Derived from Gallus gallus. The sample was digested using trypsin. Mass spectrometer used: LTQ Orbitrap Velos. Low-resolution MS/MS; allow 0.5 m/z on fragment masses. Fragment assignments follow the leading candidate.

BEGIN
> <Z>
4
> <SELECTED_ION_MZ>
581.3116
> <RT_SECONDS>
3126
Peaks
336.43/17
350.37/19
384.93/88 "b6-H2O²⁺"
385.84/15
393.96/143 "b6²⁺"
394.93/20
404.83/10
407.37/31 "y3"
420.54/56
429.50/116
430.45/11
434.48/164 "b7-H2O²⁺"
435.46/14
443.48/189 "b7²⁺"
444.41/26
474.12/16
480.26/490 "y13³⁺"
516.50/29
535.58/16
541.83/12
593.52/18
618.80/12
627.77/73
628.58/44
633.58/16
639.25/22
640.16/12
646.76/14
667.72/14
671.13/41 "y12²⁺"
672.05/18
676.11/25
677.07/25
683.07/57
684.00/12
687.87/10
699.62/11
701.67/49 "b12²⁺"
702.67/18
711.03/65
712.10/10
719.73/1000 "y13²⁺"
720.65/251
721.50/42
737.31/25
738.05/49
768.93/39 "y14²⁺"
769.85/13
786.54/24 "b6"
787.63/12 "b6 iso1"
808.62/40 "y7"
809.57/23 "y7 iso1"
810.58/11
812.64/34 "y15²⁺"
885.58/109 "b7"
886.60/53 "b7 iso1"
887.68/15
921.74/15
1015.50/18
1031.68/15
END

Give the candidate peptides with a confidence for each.
IYRHESVPSANFLSKADLFK, 99%

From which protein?
Leukocyte surface antigen CD47 (CD47, A0A8V0XHV1), residues 75 to 94; it is shared, with other genes numbering 1.

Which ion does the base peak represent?
Ion: y13²⁺. m/z: 719.73. Corresponds to the last 13 residues (PSANFLSKADLFK), charge 2+.